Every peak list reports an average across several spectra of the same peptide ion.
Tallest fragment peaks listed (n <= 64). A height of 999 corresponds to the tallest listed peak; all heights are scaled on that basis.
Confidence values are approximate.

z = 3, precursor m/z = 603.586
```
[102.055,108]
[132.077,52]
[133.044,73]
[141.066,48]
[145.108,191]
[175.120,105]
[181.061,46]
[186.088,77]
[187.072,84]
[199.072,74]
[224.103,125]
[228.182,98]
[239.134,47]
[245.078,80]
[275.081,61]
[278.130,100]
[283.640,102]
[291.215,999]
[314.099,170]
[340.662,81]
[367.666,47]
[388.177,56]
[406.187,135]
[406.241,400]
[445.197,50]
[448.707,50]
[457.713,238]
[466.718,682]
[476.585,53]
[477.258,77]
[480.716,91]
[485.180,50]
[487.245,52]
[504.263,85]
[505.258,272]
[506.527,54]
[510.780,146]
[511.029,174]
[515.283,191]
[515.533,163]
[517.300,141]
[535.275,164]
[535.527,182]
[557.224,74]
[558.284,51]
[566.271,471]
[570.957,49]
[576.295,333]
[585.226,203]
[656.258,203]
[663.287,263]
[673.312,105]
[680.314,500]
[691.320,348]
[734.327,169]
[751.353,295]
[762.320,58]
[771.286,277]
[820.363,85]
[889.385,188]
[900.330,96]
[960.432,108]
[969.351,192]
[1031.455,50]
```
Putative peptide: (itraq4)-TC(cam)VADES(ph)AANC(cam)DK(itraq4) [60%]; (itraq4)-T(ph)C(cam)VADESAANC(cam)DK(itraq4) [35%]
Source protein: Albumin (Alb, P07724)
Assignments (first sequence): 291.22 -> y1 +K(itraq4) | 406.24 -> y2 +D | 566.27 -> y3 +C(cam) | 283.64 -> y3^2+ | 680.31 -> y4 +N | 340.66 -> y4^2+ | 751.35 -> y5 +A | 406.19 -> b2 +(itraq4)-TC(cam) | 505.26 -> b3 +V | 576.30 -> b4 +A | 691.32 -> b5 +D | 820.36 -> b6 +E | 663.29 -> y4-NH3 | 734.33 -> y5-NH3 | 367.67 -> y5-NH3^2+ | 388.18 -> b2-H2O | 487.25 -> b3-H2O | 558.28 -> b4-H2O | 673.31 -> b5-H2O | 889.39 -> b7-H3PO4 | 969.35 -> b7-H2O | 1031.46 -> b9-H3PO4 | 477.26 -> a3 | 186.09 -> AN internal | 187.07 -> AD internal | 245.08 -> DE internal | 275.08 -> NC(cam) internal | 102.06 -> imm E | 133.04 -> imm C(cam) | 145.11 -> tag ion

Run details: The sample was taken from Mus musculus. These are HCD spectra.